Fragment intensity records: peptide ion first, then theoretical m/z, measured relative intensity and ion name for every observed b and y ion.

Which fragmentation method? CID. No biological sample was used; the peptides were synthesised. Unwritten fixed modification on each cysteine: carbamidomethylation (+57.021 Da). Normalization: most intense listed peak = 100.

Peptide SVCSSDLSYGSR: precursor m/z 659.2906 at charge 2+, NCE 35
• 262.15; I=2 <y2>
• 319.17; I=10 <y3>
• 347.14; I=8 <b3>
• 434.17; I=2 <b4>
• 482.24; I=17 <y4>
• 486.23; I=1 <y9++>
• 521.20; I=2 <b5>
• 566.24; I=100 <y10++>
• 569.27; I=26 <y5>
• 615.77; I=4 <y11++>
• 636.23; I=7 <b6>
• 682.35; I=10 <y6>
• 749.31; I=7 <b7>
• 797.38; I=13 <y7>
• 836.35; I=6 <b8>
• 884.41; I=14 <y8>
• 971.44; I=29 <y9>
• 999.41; I=3 <b9>
• 1056.43; I=2 <b10>
• 1131.47; I=19 <y10>
• 1143.46; I=1 <b11>

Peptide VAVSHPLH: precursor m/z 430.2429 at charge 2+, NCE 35
• 156.08; I=13 <y1>
• 171.11; I=22 <b2>
• 252.14; I=7 <y4++>
• 269.16; I=3 <y2>
• 270.18; I=9 <b3>
• 296.17; I=8 <b6++>
• 345.19; I=100 <y6++>
• 352.71; I=2 <b7++>
• 357.21; I=6 <b4>
• 366.21; I=31 <y3>
• 380.71; I=53 <y7++>
• 494.27; I=16 <b5>
• 503.27; I=12 <y4>
• 590.30; I=52 <y5>
• 591.32; I=15 <b6>
• 689.37; I=51 <y6>
• 704.41; I=21 <b7>
• 760.41; I=6 <y7>

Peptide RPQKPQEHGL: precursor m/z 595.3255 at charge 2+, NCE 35
• 189.12; I=2 <y2>
• 254.16; I=23 <b2>
• 304.19; I=2 <b5++>
• 326.18; I=8 <y3>
• 382.22; I=3 <b3>
• 455.22; I=7 <y4>
• 468.75; I=1 <y8++>
• 501.27; I=100 <b8++>
• 510.31; I=22 <b4>
• 517.27; I=15 <y9++>
• 529.78; I=62 <b9++>
• 680.34; I=13 <y6>
• 735.43; I=17 <b6>
• 808.43; I=10 <y7>
• 864.47; I=24 <b7>
• 936.49; I=3 <y8>
• 1033.54; I=5 <y9>